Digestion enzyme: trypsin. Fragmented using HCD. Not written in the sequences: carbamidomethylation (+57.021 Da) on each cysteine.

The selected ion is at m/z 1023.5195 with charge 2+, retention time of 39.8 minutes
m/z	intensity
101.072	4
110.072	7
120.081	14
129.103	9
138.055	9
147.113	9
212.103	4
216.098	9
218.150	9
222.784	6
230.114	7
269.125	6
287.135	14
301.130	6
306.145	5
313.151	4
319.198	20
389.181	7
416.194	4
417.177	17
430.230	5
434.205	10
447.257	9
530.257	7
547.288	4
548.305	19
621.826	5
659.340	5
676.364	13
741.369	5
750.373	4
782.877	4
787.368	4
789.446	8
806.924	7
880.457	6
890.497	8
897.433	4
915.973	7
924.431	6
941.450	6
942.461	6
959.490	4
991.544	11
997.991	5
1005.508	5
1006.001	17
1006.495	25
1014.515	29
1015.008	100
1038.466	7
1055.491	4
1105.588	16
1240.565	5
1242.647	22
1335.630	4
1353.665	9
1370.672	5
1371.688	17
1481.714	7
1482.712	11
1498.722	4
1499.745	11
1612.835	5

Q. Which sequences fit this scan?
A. QSAFLQEHNTTLQTQTAK
Estimated confidence: very strong
Other contenders: none

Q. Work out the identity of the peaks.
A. prec-NH3^2+ = 1015.008; prec-H2O^2+ = 1014.515; y11 = 1242.647; y3 = 319.198; y5 = 548.305; b4-NH3 = 417.177; y12 = 1371.688; y10 = 1105.588; imm. F = 120.081; b3 = 287.135; y6 = 676.364; y13 = 1499.745; y9 = 991.544; y13-NH3 = 1482.712; b4 = 434.205; y1-H2O = 129.103; y4 = 447.257; y2 = 218.150; y1 = 147.113; b2 = 216.098; y8 = 890.497; y7 = 789.446; b5-NH3 = 530.257; y16^2+ = 915.973; y14^2+ = 806.924; b9-NH3 = 1038.466; b13-NH3 = 1481.714; QT internal = 230.114; imm. H = 110.072; y15^2+ = 880.457; b8-NH3 = 924.431; b8 13C = 942.461; b8 = 941.450; b3-H2O = 269.125; b11-NH3 = 1240.565; y11^2+ = 621.826; y14 = 1612.835; y6-NH3 = 659.340; y4-NH3 = 430.230; b12 = 1370.672; SAF internal = 306.145; b9 = 1055.491; QT-H2O internal = 212.103; b7-NH3 = 787.368; b5 = 547.288; y13^2+ = 750.373; b4-H2O = 416.194; a1 = 101.072; b13 = 1498.722; y17^2+ = 959.490